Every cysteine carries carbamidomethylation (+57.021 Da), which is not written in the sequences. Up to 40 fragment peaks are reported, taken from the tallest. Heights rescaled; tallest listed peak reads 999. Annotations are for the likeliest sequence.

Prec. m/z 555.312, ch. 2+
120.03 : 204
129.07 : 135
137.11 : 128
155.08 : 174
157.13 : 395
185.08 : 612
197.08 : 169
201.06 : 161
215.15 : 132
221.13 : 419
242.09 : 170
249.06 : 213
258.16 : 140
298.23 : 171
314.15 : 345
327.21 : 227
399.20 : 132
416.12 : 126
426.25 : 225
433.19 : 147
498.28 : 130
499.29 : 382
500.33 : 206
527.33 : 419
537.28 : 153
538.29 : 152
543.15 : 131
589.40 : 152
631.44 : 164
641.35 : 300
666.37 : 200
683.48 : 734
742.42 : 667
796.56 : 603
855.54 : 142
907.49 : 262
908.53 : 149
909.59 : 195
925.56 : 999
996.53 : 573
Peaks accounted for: 298.23 is y2; 426.25 is y3; 683.48 is y5; 796.56 is y6; 925.56 is y7; 996.53 is y8; 314.15 is b3; 157.13 is a2; 185.08 is y1 or b2; 399.20 is y6²⁺ or a4; 537.28 is b5-H2O or y4-H2O; 666.37 is b6-H2O or y5-NH3; 907.49 is b8-H2O or y7-H2O
Peptide candidates:
1) LAELQEQLR[Label:13C(6)15N(4)] [0.99]
Elemental formula: C41[13C]6H82N10[15N]4O16; Theoretical neutral mass: 1108.6116 Da; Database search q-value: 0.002; Protein match: Bromodomain-containing protein 2 (BRD2, P25440); Residues: 520-528; Organism: Homo sapiens; Measured neutral mass: 1108.609 Da; Order taken from the database: Q5-E6, L8-R9

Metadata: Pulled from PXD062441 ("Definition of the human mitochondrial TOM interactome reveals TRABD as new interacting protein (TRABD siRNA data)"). Sample origin: Homo sapiens. Sample conditions: strain: HEK293 Flp-In T-REx; material: whole cell lysate; medium: SILAC DMEM high glucose with 10% dialyzed FBS; time: 72 h after siRNA transfection; silac mix: TRABD siRNA versus non-targeting siRNA. Cleavage enzyme: trypsin. Fragmentation by HCD; spectra measured on Orbitrap Ascend. Expect fragment mass errors of up to 0.5 m/z.